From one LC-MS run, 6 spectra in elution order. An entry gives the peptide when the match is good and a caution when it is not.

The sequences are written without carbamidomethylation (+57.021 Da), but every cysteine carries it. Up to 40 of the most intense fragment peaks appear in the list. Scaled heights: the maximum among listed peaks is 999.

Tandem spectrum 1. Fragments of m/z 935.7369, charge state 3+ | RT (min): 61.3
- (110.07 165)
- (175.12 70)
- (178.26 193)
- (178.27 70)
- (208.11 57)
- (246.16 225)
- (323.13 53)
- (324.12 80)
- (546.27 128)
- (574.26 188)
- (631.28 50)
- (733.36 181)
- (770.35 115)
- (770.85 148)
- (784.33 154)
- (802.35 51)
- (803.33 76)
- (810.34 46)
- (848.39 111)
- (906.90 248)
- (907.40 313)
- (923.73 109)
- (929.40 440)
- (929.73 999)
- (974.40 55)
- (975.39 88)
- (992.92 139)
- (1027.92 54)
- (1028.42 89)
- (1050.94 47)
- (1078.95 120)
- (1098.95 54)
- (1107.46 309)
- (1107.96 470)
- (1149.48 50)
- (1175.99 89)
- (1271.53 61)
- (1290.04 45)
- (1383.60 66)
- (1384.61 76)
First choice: QPDLHGGDGDTGDRPHGEDDAWTEAR with an M+1 precursor (prob. 99%)
Chemical formula: C114H166N38O46; Cleavages seen: 13 of 25
Fragment ions:
y1 +R 175.12
y2 +A 246.16
y6 733.36
y7 +D 848.39
y10 +GED 1149.48
y12 +PH 1383.60
y13^2 +R 770.35
y16^2 +TGD 906.90
y18^2 +GD 992.92
y20^2 +GD 1078.95
y21^2 +G 1107.46
y22^2 +H 1175.99
y24^2 +DL 1290.04
y21-NH3^2 1098.95
b2-H2O 208.11
b3-H2O 323.13
b3-NH3 324.12
b5-NH3 574.26
b6-NH3 631.28
b8-H2O 802.35
b8-NH3 803.33
b10-H2O 974.40
b10-NH3 975.39
b20-NH3^2 1027.92
p-H2O^3 929.40
p-NH3^3 929.73
H immonium 110.07
y13^2 M+1 770.85
y16^2 M+1 907.40
b20-NH3^2 M+1 1028.42
y21^2 M+1 1107.96
y12 M+1 1384.61

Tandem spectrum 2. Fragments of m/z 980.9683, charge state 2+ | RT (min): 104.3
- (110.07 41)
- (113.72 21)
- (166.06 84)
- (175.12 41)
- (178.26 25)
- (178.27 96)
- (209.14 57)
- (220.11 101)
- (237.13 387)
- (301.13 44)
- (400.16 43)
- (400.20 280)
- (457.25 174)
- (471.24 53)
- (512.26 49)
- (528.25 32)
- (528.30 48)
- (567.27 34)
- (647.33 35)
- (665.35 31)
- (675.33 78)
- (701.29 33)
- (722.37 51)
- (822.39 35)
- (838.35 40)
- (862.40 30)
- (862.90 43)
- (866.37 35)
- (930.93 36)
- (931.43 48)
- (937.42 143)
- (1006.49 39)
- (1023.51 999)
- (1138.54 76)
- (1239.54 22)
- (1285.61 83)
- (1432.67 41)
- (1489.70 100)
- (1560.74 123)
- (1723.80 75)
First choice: VHYAGFFDPGFGHAPAGGR with an M+1 precursor (prob. 99%)
Chemical formula: C92H122N26O23; Cleavages seen: 11 of 18
Fragment ions:
y1 +R 175.12
y5 457.25
y7 +HA 665.35
y8 +G 722.37
y11 +PGF 1023.51
y11^2 512.26
y12 +D 1138.54
y13 +F 1285.61
y15 +GF 1489.70
y16 +A 1560.74
y17 +Y 1723.80
y17^2 862.40
y18^2 +H 930.93
b2 +VH 237.13
b3 +Y 400.20
b4 +A 471.24
b6 +GF 675.33
b7 +F 822.39
b8 +D 937.42
y11-NH3 1006.49
a2 209.14
a6 647.33
int(HY) 301.13
int(PGFGHA) 567.27
H immonium 110.07
y17^2 M+1 862.90
y18^2 M+1 931.43

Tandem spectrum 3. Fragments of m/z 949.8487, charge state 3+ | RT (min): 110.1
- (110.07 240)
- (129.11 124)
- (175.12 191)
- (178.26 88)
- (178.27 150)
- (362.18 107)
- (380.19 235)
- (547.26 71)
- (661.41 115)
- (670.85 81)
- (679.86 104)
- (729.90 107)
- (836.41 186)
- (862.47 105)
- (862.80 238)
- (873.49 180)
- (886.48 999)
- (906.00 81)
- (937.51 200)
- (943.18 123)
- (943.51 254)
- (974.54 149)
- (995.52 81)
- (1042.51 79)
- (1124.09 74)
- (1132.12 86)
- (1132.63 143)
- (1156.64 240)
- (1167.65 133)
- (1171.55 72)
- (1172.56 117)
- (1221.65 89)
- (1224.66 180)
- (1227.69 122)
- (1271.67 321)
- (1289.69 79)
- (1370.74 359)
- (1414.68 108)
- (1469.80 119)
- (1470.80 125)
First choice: ELLSRPPQDRPTAIAAASDQQAIGALR with an M+2 precursor (prob. 60%)
Fragment ions:
y1 +R 175.12
y13 1271.67
y22^2 1124.09
b11 1289.69
b19^2 995.52
p-H2O^3 943.18
p-NH3^3 943.51

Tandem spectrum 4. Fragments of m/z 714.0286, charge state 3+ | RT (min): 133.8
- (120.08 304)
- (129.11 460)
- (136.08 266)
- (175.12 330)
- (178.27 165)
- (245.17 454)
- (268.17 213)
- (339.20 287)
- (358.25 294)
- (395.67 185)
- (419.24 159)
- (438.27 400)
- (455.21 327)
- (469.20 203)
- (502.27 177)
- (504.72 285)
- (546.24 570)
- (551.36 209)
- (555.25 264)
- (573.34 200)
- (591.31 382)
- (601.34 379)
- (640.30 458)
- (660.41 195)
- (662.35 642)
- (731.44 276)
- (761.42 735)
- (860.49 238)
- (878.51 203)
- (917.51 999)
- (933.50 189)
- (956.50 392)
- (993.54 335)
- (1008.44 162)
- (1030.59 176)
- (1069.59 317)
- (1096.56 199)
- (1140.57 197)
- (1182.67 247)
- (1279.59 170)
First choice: DRHAM(+15.99)YFATLGVVASSIER with an M+1 precursor (prob. 99%)
Chemical formula: C93H147N27O29S; Cleavages seen: 10 of 18
Fragment ions:
y1 +R 175.12
y5 591.31
y6 +A 662.35
y7 +V 761.42
y8 +V 860.49
y9 +G 917.51
y10 +L 1030.59
b6^2 395.67
b7^2 +F 469.20
b8 +A 1008.44
b8^2 504.72
b9^2 +T 555.25
b11 +LG 1279.59
b11^2 640.30
b9-H2O^2 546.24
F immonium 120.08
Y immonium 136.08

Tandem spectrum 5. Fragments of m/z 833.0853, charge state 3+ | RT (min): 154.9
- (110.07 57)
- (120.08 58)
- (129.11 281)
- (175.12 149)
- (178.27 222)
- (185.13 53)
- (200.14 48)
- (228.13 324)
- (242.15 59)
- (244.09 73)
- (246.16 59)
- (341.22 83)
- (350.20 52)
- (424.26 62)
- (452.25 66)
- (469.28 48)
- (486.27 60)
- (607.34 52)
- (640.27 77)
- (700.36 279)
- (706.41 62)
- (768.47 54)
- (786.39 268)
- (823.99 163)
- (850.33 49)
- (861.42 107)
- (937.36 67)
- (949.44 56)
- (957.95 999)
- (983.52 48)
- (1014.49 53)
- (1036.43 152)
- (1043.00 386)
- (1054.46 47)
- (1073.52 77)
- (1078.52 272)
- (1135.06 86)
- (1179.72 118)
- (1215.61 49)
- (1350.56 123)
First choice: LNLAGLPMDGDGIRPDALAAACER with an M+1 precursor (prob. 90%)
Chemical formula: C104H174N32O35S2; Cleavages seen: 10 of 23
Fragment ions:
y1 +R 175.12
y8 861.42
y10 +PD 1073.52
y13^2 +GIR 700.36
y15^2 +GD 786.39
y18^2 +PMD 957.95
y19^2 +L 1014.49
y20^2 +G 1043.00
y21^2 +A 1078.52
y22^2 +L 1135.06
b2 +LN 228.13
b3 +L 341.22
b5 +AG 469.28
y18-NH3^2 949.44
b5-NH3 452.25
a2 200.14
int(LA) 185.13
int(LAG) 242.15

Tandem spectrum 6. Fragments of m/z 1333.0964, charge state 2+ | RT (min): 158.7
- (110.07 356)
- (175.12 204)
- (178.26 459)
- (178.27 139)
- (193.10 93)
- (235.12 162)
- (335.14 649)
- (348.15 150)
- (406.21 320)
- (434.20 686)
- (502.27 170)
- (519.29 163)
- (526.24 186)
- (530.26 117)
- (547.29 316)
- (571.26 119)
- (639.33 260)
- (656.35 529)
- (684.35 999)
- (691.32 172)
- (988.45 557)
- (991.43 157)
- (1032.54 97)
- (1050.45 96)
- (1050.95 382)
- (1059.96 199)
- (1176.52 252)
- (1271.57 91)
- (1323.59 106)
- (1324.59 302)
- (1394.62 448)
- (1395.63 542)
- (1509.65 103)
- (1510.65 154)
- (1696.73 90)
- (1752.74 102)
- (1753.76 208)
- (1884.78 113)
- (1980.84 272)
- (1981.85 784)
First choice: GYNVLHPMGWDAFGMPAENAAMER with an M+1 precursor (prob. 99%)
Chemical formula: C117H170N32O34S3; Cleavages seen: 12 of 23
Fragment ions:
y1 +R 175.12
y6 691.32
y9 +PAE 988.45
y11 +GM 1176.52
y12 +F 1323.59
y13 +A 1394.62
y14 +D 1509.65
y16 +GW 1752.74
y18 +PM 1980.84
b3 +GYN 335.14
b4 +V 434.20
b5 +L 547.29
b6 +H 684.35
y19-H2O^2 1050.45
y19-NH3^2 1050.95
b5-NH3 530.26
b12-NH3 1324.59
a2 193.10
a4 406.21
a5 519.29
a6 656.35
int(HP) 235.12
H immonium 110.07
y13 M+1 1395.63
y14 M+1 1510.65
y16 M+1 1753.76
y18 M+1 1981.85

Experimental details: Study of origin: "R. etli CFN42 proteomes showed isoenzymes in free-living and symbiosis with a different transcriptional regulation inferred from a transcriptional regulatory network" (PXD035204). Species sampled: Rhizobium etli CFN 42. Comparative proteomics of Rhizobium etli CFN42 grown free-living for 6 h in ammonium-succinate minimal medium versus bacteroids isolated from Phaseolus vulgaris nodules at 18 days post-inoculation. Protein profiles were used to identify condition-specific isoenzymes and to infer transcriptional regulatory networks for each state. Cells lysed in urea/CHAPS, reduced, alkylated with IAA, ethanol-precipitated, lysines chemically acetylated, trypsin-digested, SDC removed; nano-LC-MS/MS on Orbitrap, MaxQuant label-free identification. The sample: strain: CFN42; material: free-living cells; setting: free-living culture; time: 6 h growth; medium: minimal medium with ammonium chloride and succinate. Digest: trypsin. The fragmentation method was HCD, and the measurements were made on LTQ.